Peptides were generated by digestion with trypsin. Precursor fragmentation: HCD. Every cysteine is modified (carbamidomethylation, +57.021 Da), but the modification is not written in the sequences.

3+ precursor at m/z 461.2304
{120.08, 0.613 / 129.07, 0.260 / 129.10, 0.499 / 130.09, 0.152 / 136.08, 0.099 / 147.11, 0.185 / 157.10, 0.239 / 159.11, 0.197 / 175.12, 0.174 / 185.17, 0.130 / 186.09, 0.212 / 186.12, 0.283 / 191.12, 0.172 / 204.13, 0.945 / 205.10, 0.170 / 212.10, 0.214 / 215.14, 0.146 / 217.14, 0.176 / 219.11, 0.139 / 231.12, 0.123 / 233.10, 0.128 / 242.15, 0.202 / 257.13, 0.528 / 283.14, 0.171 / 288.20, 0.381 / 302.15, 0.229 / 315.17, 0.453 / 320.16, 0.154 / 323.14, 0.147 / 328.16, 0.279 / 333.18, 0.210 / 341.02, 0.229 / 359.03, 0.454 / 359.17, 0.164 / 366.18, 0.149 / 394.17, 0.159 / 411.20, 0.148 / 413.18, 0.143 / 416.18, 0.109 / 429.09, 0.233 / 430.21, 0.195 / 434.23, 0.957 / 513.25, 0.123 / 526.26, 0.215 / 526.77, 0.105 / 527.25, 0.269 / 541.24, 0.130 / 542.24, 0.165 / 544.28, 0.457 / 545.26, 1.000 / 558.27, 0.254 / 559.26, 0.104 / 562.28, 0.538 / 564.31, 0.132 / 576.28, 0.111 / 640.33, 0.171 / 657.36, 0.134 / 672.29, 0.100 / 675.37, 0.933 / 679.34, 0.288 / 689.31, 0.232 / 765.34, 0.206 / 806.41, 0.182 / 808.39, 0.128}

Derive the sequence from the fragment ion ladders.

The 3+ precursor ion, m/z 461.2304, has neutral mass 1380.669 Da.

Reading from the C-terminal end, the y series starts at water plus a proton (19.018):
y1 147.11: +128.09 = K
y2 204.13: +57.02 = G
y3 333.18: +129.05 = E
y4 434.23: +101.05 = T
y5 562.28: +128.05 = Q
y6 675.37: +113.09 = L/I
y7 806.41: +131.04 = M
From the last y ion to the intact peptide (MH+): 575.27 = an unresolved gap

Stepping through the b ions from the N-terminus, beginning from a proton (1.007):
b(n) 129.07: +128.06 = possibly Q, or A + G
b(n) 257.13: +128.06 = Q
b(n) 328.16: +71.03 = A
b(n) 576.28: +248.12 = possibly F + T

Combined: <128.06>QA<248.12>MLQTEGK. These steps give only the mass of each gap. I and L are not distinguished.

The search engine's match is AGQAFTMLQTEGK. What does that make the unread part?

128.06: AG, 128.059 by calculation
248.12: FT, 248.116 by calculation
Peptide mass: 1380.671 Da (calculated).

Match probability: 99%
Fragment annotation: 120.08 [imm. F], 129.07 [b2], 129.10 [y1-H2O], 130.09 [y1-NH3], 147.11 [y1], 186.09 [int(GQ)], 186.12 [y2-H2O], 191.12 [int(AF-CO)], 204.13 [y2], 205.10 [int(TM-CO)], 219.11 [int(AF)], 233.10 [int(TM)], 242.15 [int(LQ)], 257.13 [b3], 302.15 [int(AFT-H2O)], 315.17 [y3-H2O], 320.16 [int(AFT)], 328.16 [b4], 333.18 [y3], 416.18 [int(QTEG)], 434.23 [y4], 544.28 [y5-H2O], 545.26 [y5-NH3], 558.27 [b6-H2O], 562.28 [y5], 576.28 [b6], 657.36 [y6-H2O], 675.37 [y6], 689.31 [b7-H2O], 806.41 [y7]